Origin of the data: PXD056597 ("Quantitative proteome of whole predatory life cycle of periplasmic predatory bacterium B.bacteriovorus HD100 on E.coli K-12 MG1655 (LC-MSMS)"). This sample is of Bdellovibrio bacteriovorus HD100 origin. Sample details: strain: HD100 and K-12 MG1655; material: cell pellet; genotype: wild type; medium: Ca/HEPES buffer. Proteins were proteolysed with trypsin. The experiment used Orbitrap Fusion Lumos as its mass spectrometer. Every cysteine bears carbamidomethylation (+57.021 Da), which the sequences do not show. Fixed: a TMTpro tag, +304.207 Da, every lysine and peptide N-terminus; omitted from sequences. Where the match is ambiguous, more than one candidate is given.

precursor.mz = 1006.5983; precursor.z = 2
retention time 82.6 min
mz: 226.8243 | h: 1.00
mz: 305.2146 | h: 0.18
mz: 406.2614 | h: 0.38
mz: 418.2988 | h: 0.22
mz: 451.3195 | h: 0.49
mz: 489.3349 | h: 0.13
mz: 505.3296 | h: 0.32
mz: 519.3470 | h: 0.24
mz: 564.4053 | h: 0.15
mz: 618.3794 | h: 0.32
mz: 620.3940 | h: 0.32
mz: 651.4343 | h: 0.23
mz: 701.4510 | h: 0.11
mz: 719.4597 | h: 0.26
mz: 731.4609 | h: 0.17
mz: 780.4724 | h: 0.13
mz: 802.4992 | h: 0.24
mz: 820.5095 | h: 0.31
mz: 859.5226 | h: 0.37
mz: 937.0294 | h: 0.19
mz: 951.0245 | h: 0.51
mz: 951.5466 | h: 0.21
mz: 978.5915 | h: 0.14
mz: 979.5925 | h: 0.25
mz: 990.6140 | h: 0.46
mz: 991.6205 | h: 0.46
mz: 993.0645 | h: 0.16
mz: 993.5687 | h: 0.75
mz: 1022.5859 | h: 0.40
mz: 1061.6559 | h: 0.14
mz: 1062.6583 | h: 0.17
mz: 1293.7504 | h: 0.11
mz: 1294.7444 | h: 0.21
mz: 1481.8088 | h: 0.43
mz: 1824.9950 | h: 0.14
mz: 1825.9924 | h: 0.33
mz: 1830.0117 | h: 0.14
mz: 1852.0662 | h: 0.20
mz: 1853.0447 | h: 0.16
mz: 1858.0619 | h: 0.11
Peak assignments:
451.3195 y1
991.6205 y6 iso1
990.6140 y6
1022.5859 b7
406.2614 b1
620.3940 b3
820.5095 b5
719.4597 b4
519.3470 b2
802.4992 b5-H2O
651.4343 y3
951.5466 b6
305.2146 whole tag
1062.6583 y7 iso1
564.4053 y2
1061.6559 y7
780.4724 y4
701.4510 b4-H2O
1293.7504 y9
Proposed sequence: TITVTMAPIESIK
How sure: near certain
Mods: only the fixed ones
Monoisotopic mass: 2011.1884 Da
Intensity explained: 45%
Backbone bonds with an ion: 11 of 12
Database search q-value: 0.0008
Source protein: Hypothetical zinc metalloprotease (Bd3787, Q6MGY2)
Position in protein: 296-308
Measured neutral mass: 2011.182 Da